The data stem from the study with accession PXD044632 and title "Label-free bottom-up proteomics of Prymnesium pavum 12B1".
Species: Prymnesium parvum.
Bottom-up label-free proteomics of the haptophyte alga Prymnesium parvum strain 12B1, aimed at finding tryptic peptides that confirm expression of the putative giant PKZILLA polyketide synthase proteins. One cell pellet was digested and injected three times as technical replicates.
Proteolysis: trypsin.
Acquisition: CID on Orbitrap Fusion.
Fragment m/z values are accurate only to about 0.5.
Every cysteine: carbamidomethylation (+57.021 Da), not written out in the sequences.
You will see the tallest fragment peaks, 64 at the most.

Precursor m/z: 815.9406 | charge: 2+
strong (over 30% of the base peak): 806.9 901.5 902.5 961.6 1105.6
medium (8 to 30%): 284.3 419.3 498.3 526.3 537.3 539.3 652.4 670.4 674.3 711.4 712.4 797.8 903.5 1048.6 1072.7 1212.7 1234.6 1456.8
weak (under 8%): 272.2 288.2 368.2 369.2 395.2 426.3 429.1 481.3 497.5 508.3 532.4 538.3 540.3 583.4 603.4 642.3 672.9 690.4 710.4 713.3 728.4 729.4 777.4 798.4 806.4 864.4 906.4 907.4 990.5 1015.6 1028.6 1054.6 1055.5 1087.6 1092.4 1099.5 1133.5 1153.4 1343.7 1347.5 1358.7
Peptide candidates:
* GLLLEGSPSSSALMLR	0.99
Mods: none | Formula: C70H123N19O23S | Monoisotopic mass: 1629.8760 Da | Precursor error: -5.7 ppm | Cleavages seen: 13 of 15 | Organism: Prymnesium parvum | Neutral mass: 1629.867 Da
Interpreted peaks:
mz,ion
284.3,b3
288.2,y2
369.2,a4
419.3,y3
481.3,y9^2+
498.3,a5
508.3,b5-H2O
526.3,b5
532.4,y4
583.4,b6
603.4,y5
642.3,a7
652.4,b7-H2O
670.4,b7
674.3,y13^2+
690.4,y6
777.4,y7
806.9,parent-H2O^2+
864.4,y8
961.6,y9
1028.6,b11
1048.6,y10
1087.6,y11-H2O
1099.5,b12
1105.6,y11
1212.7,b13
1234.6,y12
1343.7,b14
1456.8,b15